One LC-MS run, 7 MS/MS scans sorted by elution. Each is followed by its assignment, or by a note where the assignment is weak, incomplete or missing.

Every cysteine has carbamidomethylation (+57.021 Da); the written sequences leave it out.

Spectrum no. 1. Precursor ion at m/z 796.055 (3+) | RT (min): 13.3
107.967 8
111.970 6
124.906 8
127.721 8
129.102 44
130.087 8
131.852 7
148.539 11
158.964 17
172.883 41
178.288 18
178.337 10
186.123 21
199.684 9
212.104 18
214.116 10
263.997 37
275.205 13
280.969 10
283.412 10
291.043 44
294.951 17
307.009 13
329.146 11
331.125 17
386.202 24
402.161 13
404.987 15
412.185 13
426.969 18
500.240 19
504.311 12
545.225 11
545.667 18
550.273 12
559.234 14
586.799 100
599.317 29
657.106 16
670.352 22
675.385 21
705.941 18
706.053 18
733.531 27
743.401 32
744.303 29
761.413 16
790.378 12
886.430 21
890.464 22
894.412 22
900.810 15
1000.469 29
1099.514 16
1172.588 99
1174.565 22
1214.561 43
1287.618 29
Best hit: AGKENVASENVDPNAEQETQKK (secure, 99%)
Formula: C97H160N30O40
Annotated peaks:
mz,ion
275.205,y2 +KK
504.311,y4 +TQ
761.413,y6 +QE
890.464,y7 +E
1172.588,y10 +PNA
586.799,y10²⁺
1287.618,y11 +D
894.412,y16²⁺
386.202,b4
500.240,b5 +N
599.317,b6 +V
670.352,b7 +A
886.430,b9 +SE
1000.469,b10 +N
550.273,b11²⁺ +V
1214.561,b12 +D
129.102,y1-H2O
130.087,y1-NH3
743.401,y6-H2O
790.378,parent-NH3³⁺
186.123,int GK
212.104,int PN
329.146,int NVD
331.125,int SEN
402.161,int ASEN
412.185,int PNAE

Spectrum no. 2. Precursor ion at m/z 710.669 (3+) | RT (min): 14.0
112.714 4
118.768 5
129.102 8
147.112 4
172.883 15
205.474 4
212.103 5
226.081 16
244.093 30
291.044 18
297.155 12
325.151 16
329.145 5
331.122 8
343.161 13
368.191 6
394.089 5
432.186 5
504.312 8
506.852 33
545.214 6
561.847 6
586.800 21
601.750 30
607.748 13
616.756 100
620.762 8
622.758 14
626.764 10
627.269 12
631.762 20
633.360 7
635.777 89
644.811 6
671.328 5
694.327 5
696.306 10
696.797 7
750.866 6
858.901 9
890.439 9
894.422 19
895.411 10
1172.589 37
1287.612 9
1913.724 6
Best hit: ENVASENVDPNAEQETQKK (secure, 99%)
Formula: C86H140N26O37
Annotated peaks:
mz,ion
147.112,y1 +K
504.312,y4 +TQK
633.360,y5 +E
1172.589,y10
586.800,y10²⁺
1287.612,y11 +D
750.866,y13²⁺ +NV
858.901,y15²⁺ +SE
894.422,y16²⁺ +A
244.093,b2 +EN
343.161,b3 +V
129.102,y1-H2O
226.081,b2-H2O
325.151,b3-H2O
329.145,int NVD
331.122,int SEN

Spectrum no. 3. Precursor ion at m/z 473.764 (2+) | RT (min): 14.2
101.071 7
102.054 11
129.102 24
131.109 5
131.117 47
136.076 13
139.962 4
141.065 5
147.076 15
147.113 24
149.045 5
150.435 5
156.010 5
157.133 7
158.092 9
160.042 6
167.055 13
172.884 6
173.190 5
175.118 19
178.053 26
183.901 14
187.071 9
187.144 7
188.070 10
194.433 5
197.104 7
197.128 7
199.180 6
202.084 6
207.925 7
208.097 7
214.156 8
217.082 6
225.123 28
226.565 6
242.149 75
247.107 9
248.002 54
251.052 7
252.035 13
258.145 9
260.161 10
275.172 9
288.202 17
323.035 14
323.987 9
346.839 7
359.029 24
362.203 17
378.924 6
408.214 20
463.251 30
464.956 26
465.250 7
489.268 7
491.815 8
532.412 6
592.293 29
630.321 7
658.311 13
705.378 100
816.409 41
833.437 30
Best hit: IQLETSQK (secure, 99%)
Formula: C40H71N11O15
Annotated peaks:
mz,ion
147.113,y1 +K
275.172,y2 +Q
362.203,y3 +S
463.251,y4 +T
592.293,y5 +E
705.378,y6 +L
833.437,y7 +Q
242.149,b2 +IQ
129.102,y1-H2O
258.145,y2-NH3
816.409,y7-NH3
408.214,y7-H2O²⁺
225.123,b2-NH3
214.156,a2
465.250,parent-NH3²⁺
101.071,imm. Q
102.054,imm. E

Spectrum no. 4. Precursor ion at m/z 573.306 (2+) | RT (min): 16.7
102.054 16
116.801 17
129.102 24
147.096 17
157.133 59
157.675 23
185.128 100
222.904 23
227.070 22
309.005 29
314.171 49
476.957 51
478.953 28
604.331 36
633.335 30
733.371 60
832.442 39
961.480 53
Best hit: LAEVESQLEK (probable, 90%)
Formula: C49H84N12O19
Annotated peaks:
mz,ion
604.331,y5
733.371,y6 +E
832.442,y7 +V
961.480,y8 +E
185.128,b2 +LA
314.171,b3 +E
129.102,y1-H2O
157.133,a2
102.054,imm. E

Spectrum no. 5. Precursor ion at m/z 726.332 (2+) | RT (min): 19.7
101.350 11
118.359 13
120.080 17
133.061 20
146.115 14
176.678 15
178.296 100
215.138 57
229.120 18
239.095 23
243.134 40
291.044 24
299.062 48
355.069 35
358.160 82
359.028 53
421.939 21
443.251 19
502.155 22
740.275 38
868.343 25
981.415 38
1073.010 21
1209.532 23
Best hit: LEDLLQDSM(ox)DEK (probable, 90%)
Formula: C59H98N14O26S
Annotated peaks:
mz,ion
740.275,y6
868.343,y7 +Q
981.415,y8 +L
1209.532,y10 +DL
243.134,b2 +LE
358.160,b3 +D
215.138,a2

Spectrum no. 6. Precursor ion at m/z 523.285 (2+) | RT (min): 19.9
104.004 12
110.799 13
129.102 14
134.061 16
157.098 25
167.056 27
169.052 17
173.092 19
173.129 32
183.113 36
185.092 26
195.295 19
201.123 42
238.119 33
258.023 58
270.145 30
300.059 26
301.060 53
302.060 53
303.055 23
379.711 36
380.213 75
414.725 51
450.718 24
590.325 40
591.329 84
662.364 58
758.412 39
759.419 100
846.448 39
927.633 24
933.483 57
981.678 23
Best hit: unassigned

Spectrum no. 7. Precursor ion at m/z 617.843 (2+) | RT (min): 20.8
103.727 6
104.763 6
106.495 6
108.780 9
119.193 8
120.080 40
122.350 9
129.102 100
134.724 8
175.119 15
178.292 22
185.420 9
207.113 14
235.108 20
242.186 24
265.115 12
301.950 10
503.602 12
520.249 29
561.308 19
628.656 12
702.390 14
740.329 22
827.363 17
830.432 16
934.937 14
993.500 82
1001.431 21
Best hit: none found

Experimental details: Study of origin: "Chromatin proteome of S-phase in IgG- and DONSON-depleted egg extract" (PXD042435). The material is from Xenopus laevis. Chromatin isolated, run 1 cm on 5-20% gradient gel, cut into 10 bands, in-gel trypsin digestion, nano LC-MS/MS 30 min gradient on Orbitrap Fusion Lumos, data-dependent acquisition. Conditions of this sample: material: egg extract replicating chromatin; fraction: band 01. Protease for the digest: trypsin. Acquisition instrument: Orbitrap Fusion Lumos.